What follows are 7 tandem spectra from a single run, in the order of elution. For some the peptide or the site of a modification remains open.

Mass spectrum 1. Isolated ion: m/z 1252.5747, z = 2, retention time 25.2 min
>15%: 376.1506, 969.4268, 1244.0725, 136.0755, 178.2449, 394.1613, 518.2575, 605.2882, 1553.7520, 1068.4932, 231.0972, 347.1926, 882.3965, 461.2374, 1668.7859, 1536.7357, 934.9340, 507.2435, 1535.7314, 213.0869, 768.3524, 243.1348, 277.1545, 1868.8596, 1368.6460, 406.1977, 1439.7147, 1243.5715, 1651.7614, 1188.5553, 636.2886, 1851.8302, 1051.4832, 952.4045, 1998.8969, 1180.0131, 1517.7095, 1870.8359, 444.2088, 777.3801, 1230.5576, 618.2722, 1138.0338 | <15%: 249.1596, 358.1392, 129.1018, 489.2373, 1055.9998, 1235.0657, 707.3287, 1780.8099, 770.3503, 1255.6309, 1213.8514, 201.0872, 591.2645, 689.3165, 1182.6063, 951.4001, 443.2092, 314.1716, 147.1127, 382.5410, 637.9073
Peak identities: {"147.1127": "y1", "347.1926": "y3", "461.2374": "y4", "518.2575": "y5", "605.2882": "y6", "768.3524": "y7", "882.3965": "y8", "969.4268": "y9", "1068.4932": "y10", "1668.7859": "y15", "1868.8596": "y17", "934.9340": "y17²⁺", "1055.9998": "y19²⁺", "231.0972": "b2", "394.1613": "b3", "507.2435": "b4", "636.2886": "b5", "707.3287": "b6", "1535.7314": "b13", "129.1018": "y1-H2O", "444.2088": "y4-NH3", "952.4045": "y9-NH3", "1536.7357": "y14-H2O", "1651.7614": "y15-NH3", "1780.8099": "y16-NH3", "1851.8302": "y17-NH3", "213.0869": "b2-H2O", "376.1506": "b3-H2O", "489.2373": "b4-H2O", "618.2722": "b5-H2O", "689.3165": "b6-H2O", "1517.7095": "b13-H2O", "1243.5715": "precursor-H2O²⁺", "1244.0725": "precursor-NH3²⁺", "201.0872": "int. EA", "243.1348": "int. LE", "249.1596": "int. YL-CO", "277.1545": "int. YL", "314.1716": "int. LEA", "406.1977": "int. YLE", "136.0755": "immonium Y"}
Candidate sequences: {"ETYLEAENGKDK(cm)VSNYSGNAEK": 0.35, "ETYLEAENGK(cm)DKVSNYSGNAEK": 0.30}

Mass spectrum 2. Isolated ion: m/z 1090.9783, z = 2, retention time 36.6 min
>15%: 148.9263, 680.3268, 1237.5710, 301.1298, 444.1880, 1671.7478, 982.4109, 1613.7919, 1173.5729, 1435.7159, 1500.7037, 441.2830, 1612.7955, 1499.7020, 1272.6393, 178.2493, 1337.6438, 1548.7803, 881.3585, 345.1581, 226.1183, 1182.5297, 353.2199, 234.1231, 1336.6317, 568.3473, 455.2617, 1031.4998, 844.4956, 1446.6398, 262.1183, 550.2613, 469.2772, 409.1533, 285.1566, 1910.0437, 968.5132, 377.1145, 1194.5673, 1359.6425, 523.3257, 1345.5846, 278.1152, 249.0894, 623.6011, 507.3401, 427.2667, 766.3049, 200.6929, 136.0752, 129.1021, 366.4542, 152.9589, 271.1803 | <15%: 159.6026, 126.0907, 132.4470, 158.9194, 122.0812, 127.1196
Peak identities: {"550.2613": "y4", "881.3585": "y7", "982.4109": "y8", "1182.5297": "y10", "1345.5846": "y11", "1446.6398": "y12", "1671.7478": "y14", "262.1183": "b2", "409.1533": "b3", "129.1021": "y1-H2O", "345.1581": "b3-CH4SO", "234.1231": "a2", "136.0752": "immonium Y"}
Candidate sequences: {"NFM(ox)TPQTYTVTSEDGQW(diox)K": 0.85}
Molecular formula: C94H137N23O35S; Matched intensity: 21%; Cleavages seen: 9 of 17

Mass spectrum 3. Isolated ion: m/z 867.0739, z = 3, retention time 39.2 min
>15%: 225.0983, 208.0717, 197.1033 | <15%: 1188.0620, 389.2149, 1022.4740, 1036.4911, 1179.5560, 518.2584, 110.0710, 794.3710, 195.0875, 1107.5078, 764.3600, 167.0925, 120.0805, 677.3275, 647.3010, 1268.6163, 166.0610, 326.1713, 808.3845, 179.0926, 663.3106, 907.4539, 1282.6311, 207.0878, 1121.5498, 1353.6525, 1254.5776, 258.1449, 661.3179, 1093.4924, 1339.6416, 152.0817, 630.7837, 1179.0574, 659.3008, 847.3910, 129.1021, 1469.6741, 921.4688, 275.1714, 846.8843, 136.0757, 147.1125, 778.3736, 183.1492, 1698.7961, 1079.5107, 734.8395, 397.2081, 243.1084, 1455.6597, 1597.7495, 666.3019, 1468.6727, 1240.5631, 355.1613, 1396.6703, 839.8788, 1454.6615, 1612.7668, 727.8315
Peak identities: none made
Candidate sequences: no peptide assigned

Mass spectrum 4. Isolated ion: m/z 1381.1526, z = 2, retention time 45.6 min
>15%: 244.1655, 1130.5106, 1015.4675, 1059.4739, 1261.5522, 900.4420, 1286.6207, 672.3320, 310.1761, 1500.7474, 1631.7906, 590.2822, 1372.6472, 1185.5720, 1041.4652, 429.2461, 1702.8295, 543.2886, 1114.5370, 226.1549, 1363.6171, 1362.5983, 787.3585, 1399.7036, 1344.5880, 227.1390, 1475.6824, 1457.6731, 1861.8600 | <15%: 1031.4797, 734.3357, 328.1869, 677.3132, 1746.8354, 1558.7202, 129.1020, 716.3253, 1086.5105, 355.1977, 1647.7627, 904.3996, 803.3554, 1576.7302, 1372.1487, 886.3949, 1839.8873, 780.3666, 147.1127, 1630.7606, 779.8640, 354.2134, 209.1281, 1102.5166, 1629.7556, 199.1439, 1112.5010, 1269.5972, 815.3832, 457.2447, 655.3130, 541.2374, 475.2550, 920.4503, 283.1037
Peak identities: {"147.1127": "y1", "244.1655": "y2", "429.2461": "y4", "543.2886": "y5", "672.3320": "y6", "787.3585": "y7", "900.4420": "y8", "1015.4675": "y9", "1114.5370": "y10", "1185.5720": "y11", "1286.6207": "y12", "1399.7036": "y13", "1500.7474": "y14", "1631.7906": "y15", "1702.8295": "y16", "1839.8873": "y17", "920.4503": "y17²⁺", "1086.5105": "y21²⁺", "227.1390": "b2", "328.1869": "b3", "475.2550": "b4", "590.2822": "b5", "677.3132": "b6", "734.3357": "b7", "1059.4739": "b10", "1130.5106": "b11", "1261.5522": "b12", "1362.5983": "b13", "1475.6824": "b14", "1576.7302": "b15", "1647.7627": "b16", "1746.8354": "b17", "1861.8600": "b18", "129.1020": "y1-H2O", "226.1549": "y2-H2O", "354.2134": "y3-H2O", "355.1977": "y3-NH3", "1269.5972": "y12-NH3", "209.1281": "b2-H2O", "310.1761": "b3-H2O", "457.2447": "b4-H2O", "716.3253": "b7-H2O", "803.3554": "b8-H2O", "904.3996": "b9-H2O", "1041.4652": "b10-H2O", "1112.5010": "b11-H2O", "1344.5880": "b13-H2O", "1457.6731": "b14-H2O", "1558.7202": "b15-H2O", "779.8640": "b15-H2O²⁺", "1629.7556": "b16-H2O", "815.3832": "b16-H2O²⁺", "199.1439": "a2", "1031.4797": "a10", "1102.5166": "a11", "1372.1487": "precursor-H2O²⁺", "1372.6472": "precursor-NH3²⁺", "780.3666": "b15-H2O²⁺ M+1", "1630.7606": "b16-H2O M+1"}
Candidate sequences: {"(+26)-ISTFDSGSTHAMTLTAVDLDENGQPK": 0.90}
Matched intensity: 96%; Cleavages seen: 22 of 25

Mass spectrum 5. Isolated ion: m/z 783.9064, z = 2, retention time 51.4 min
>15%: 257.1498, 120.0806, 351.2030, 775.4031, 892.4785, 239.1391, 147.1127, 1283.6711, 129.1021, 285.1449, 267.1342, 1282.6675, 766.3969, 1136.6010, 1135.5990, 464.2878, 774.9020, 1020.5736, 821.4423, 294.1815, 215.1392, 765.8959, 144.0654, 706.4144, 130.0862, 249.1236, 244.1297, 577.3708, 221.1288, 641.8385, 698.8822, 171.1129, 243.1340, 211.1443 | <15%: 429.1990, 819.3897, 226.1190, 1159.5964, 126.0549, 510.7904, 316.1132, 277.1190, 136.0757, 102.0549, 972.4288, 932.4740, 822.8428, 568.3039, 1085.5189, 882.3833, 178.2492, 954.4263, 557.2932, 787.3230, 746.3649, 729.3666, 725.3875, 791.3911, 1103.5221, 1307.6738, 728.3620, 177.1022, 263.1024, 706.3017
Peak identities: {"147.1127": "y1", "294.1815": "y2", "351.2030": "y3", "464.2878": "y4", "577.3708": "y5", "706.4144": "y6", "821.4423": "y7", "892.4785": "y8", "1020.5736": "y9", "510.7904": "y9²⁺", "1135.5990": "y10", "568.3039": "y10²⁺", "1282.6675": "y11", "641.8385": "y11²⁺", "285.1449": "b2", "1103.5221": "b9", "129.1021": "y1-H2O", "130.0862": "y1-NH3", "267.1342": "b2-H2O", "728.3620": "b6-H2O", "972.4288": "b8-H2O", "1085.5189": "b9-H2O", "144.0654": "a1", "257.1498": "a2", "774.9020": "precursor-H2O²⁺", "171.1129": "int. LG", "215.1392": "int. EI-CO", "243.1340": "int. EI", "244.1297": "int. DK", "263.1024": "int. FD", "316.1132": "int. ADE", "429.1990": "int. ADEI", "102.0549": "immonium E", "120.0806": "immonium F", "1136.6010": "y10 M+1", "1283.6711": "y11 M+1"}
Candidate sequences: {"(ac)-ELFDKADEILGFK": 0.70}

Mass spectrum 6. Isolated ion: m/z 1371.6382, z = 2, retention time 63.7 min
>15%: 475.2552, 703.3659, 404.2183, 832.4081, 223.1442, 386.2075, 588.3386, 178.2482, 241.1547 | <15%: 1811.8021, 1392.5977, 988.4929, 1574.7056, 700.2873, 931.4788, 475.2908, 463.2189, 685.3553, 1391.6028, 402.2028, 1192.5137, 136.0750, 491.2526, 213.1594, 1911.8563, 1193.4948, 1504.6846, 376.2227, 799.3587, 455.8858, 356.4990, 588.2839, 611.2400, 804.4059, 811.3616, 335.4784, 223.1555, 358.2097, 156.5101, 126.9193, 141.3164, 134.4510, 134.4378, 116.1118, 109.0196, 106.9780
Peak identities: {"700.2873": "y6", "799.3587": "y7", "1192.5137": "y10", "1391.6028": "y12", "1504.6846": "y13", "1811.8021": "y16", "241.1547": "b2", "404.2183": "b3", "475.2552": "b4", "588.3386": "b5", "703.3659": "b6", "832.4081": "b7", "931.4788": "b8", "988.4929": "b9", "1574.7056": "y14-NH3", "223.1442": "b2-H2O", "386.2075": "b3-H2O", "685.3553": "b6-H2O", "213.1594": "a2", "376.2227": "a3", "463.2189": "int. YALD", "136.0750": "immonium Y", "1392.5977": "y12 M+1"}
Candidate sequences: {"(+26)-LTYALDEVGYSIAQTYEVNHTEEA": 0.90}
Matched intensity: 77%; Cleavages seen: 13 of 23

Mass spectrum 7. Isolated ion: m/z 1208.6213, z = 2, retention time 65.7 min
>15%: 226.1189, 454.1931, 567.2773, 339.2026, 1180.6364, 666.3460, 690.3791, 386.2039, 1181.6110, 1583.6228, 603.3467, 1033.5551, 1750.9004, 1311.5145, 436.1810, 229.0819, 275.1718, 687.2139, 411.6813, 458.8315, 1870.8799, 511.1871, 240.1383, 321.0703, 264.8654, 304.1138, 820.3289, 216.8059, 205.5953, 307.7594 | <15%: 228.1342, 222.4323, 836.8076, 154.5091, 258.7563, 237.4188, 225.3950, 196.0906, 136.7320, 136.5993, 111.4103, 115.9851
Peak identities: {"275.1718": "y2", "603.3467": "y5", "690.3791": "y6", "1033.5551": "y9", "1750.9004": "y15", "229.0819": "b2", "454.1931": "b4", "567.2773": "b5", "666.3460": "b6", "386.2039": "y3-NH3", "436.1810": "b4-H2O", "339.2026": "int. PQL"}
Candidate sequences: {"(ac)-ADPQLVEDNLVFTLESTVQQK": 0.40}

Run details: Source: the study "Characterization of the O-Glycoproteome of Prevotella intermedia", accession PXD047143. Taxon: Prevotella intermedia ATCC 25611 = DSM 20706. Recorded for this sample: strain: ATCC 25611. Protein digestion was performed with trypsin. Instrument used: Orbitrap Fusion Lumos.